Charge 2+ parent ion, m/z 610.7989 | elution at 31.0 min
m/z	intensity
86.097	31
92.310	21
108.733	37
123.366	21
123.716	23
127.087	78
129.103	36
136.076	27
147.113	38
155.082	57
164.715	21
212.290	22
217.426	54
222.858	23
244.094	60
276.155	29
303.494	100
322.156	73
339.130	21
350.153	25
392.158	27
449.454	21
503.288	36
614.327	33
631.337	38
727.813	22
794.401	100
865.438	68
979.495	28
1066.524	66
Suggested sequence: GPSNAYQNLEK
Match confidence: very high, 99%
Modifications: none | Chemical formula: C52H81N15O19 | Mass error: -0.1 ppm | Explained intensity: 53% | Precursor neutral mass: 1219.583 Da | Cleavage: one end was not made by the enzyme
Explained peaks: 147.113: y1; 276.155: y2; 503.288: y4; 631.337: y5; 794.401: y6; 865.438: y7; 979.495: y8; 1066.524: y9; 155.082: b2; 129.103: y1-H2O; 339.130: b4-NH3; 127.087: a2; 86.097: imm(L/I); 136.076: imm(Y)

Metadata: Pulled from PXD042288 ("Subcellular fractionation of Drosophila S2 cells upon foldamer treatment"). The sample derives from Drosophila melanogaster. The sample: material: cultured cells; medium: Schneider's Drosophila medium; time: 48 h. Digestion protease: trypsin. The fragmentation method was HCD, and the measurements were made on Q Exactive HF.